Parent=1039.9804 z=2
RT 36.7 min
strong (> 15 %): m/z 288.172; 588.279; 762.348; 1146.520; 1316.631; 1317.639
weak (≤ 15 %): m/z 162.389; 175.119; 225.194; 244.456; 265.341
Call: SVGGSGGGGFGLGGGGGVSSYSYR
ID confidence: low, 60%
Could also be: nothing close
Precursor neutral mass: 2077.946 Da
Fragment matches: 1146.520 is y12; 1317.639 is b18; 1316.631 is y14; 762.348 is y6; 588.279 is y4; 175.119 is y1

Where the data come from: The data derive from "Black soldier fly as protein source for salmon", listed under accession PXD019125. Taxonomy: Salmo salar. Experimental condition: material: skin mucus; time: 7 weeks of feeding. For digestion, trypsin was used. Acquisition details: instrument Q Exactive, fragmentation HCD.